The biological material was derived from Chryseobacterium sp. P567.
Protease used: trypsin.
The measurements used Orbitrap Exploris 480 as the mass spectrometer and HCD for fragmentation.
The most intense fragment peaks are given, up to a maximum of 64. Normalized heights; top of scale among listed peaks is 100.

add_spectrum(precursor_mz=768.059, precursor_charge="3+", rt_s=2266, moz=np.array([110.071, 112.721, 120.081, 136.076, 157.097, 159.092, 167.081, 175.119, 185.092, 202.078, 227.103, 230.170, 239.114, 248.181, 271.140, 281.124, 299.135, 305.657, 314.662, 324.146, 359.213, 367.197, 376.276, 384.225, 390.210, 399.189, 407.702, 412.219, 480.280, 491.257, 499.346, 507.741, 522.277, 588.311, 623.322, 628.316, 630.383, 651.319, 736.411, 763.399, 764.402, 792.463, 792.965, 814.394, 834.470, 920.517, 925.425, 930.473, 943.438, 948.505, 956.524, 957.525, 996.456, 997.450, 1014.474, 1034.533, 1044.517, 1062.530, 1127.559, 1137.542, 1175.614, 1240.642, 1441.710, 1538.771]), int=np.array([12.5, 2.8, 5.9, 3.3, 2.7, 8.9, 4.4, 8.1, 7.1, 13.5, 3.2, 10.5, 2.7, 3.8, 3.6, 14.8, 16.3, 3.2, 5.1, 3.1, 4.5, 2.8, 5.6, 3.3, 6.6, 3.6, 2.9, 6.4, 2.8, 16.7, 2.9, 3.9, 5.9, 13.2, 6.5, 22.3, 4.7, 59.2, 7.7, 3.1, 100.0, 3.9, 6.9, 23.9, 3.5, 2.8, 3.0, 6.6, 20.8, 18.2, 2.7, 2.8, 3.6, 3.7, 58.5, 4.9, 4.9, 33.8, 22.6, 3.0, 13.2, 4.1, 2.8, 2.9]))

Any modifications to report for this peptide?
Yes, it bears a TMT 6/10/11-plex tag on the N-terminus.

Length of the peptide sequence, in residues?
17 residues in total.

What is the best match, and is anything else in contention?
[TMT6plex]-EYEIPSNLIAEWHTSQR
Confidence: 99%
Competing matches: none found

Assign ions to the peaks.
110.071 [H immonium] | 136.076 [Y immonium] | 157.097 [internal PS-28] | 159.092 [W immonium] | 167.081 [internal PS-18] | 175.119 [y1] | 185.092 [internal PS] | 230.170 [intact tag] | 239.114 [internal HT] | 281.124 [internal PSN-18] | 299.135 [internal PSN] | 305.657 [y5-18^2] | 314.662 [y5^2] | 324.146 [internal WH] | 359.213 [b1] | 390.210 [y3] | 399.189 [y6-17^2] | 407.702 [y6^2] | 412.219 [internal IPSN] | 491.257 [y4] | 507.741 [y8^2] | 522.277 [b2] | 623.322 [a3] | 628.316 [y5] | 651.319 [b3] | 736.411 [a4] | 764.402 [b4] | 814.394 [y6] | 925.425 [y7-18] | 930.473 [b6-18] | 943.438 [y7] | 996.456 [y8-18] | 997.450 [y8-17] | 1014.474 [y8] | 1034.533 [a7] | 1044.517 [b7-18] | 1062.530 [b7] | 1127.559 [y9] | 1175.614 [b8] | 1240.642 [y10] | 1441.710 [y12] | 1538.771 [y13]

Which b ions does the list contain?
b1, b2, b3, b4, b7 and b8.

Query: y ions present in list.
y1, y3, y4, y5, y6, y7, y8, y9, y10, y12 and y13.

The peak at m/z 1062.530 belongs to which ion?
That's b7 at m/z 1062.530, in other words the first 7 residues (EYEIPSN), charge 1+.

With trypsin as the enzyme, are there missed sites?
No missed sites.